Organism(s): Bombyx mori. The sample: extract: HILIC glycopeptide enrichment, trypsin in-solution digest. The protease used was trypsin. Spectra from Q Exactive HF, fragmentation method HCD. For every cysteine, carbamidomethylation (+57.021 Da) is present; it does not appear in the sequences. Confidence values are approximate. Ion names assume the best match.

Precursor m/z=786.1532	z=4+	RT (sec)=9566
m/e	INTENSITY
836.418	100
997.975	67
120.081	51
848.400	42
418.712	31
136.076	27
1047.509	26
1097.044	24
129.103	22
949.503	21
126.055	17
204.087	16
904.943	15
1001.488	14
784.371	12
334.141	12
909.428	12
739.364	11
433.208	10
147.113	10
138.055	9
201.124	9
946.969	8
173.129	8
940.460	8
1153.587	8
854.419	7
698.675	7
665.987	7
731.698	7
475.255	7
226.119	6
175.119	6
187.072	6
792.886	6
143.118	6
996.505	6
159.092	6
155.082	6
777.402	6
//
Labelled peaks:
147.113 y1
739.364 y7
836.418 y8
418.712 y8 2+
949.503 y9
475.255 y9 2+
187.072 b2
334.141 b3
433.208 b4
784.371 b15 2+
848.400 b16 2+
904.943 b17 2+
940.460 b18 2+
997.975 b19 2+
1047.509 b20 2+
698.675 b20 3+
1097.044 b21 2+
731.698 b21 3+
1153.587 b22 2+
129.103 y1-H2O
155.082 PG internal
226.119 PGA internal
120.081 immonium F
136.076 immonium Y
Suggested sequence: DAFVIYQGHHGDVGAQIADVVLPGAAYTEK
Estimated probability: 0.90
Mods: none
Formula: C142H213N37O44
Calculated mass: 3140.5567 Da
Share of listed intensity explained: 79%
Species: Bombyx mori
Neutral mass: 3140.584 Da